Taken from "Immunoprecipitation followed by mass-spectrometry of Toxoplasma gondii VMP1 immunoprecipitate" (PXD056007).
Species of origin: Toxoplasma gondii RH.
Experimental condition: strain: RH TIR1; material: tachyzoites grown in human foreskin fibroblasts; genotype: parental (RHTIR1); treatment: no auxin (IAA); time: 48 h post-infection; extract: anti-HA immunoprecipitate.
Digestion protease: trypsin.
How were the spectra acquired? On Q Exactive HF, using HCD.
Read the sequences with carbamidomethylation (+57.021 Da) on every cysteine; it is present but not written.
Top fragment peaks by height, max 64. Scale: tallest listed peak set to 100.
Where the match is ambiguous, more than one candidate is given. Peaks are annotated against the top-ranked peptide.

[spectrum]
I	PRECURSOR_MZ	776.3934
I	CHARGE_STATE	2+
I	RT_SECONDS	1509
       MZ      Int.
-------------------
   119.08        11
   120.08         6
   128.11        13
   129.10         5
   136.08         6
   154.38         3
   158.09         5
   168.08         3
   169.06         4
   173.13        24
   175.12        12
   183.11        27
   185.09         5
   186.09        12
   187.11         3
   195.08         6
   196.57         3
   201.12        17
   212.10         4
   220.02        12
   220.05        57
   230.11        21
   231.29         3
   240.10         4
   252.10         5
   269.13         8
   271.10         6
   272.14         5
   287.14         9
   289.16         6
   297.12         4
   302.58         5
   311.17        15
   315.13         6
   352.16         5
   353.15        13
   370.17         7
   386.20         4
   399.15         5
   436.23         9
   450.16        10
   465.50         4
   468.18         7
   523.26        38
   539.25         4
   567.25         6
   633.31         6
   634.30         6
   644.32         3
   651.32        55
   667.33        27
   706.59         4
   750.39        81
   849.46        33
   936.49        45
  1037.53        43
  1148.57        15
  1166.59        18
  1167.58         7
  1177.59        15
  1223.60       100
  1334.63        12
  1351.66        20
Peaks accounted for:
immonium F: 120.08
y1-NH3+: 158.09
a2+: 173.13
y1+: 175.12
b2-H2O+: 183.11
int(QG): 186.09
int(SV): 187.11
b2+: 201.12
int(TQ-H2O): 212.10
int(TQ): 230.11
int(TQG-H2O): 269.13
y2-NH3+: 272.14
int(TQG): 287.14
y2+: 289.16
int(QGT[Formyl]-H2O): 297.12
b3-H2O+: 311.17
int(QGT[Formyl]): 315.13
b4+: 386.20
y3+: 436.23
y4+: 523.26
y5-H2O+: 633.31
y5-NH3+: 634.30
y5+: 651.32
y12-H2O++: 667.33
y6+: 750.39
y7+: 849.46
y8+: 936.49
y9+: 1037.53
y10-H2O+: 1148.57
y10+: 1166.59
y11+: 1223.60
y12-NH3+: 1334.63
y12+: 1351.66
Likeliest peptide: VTQGT[Formyl]TSVVQSFNR, strong
Modifications: formylation on T5; Explained intensity: 74%; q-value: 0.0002; Neutral mass: 1550.772 Da; Stretches of unproven order: V1-T2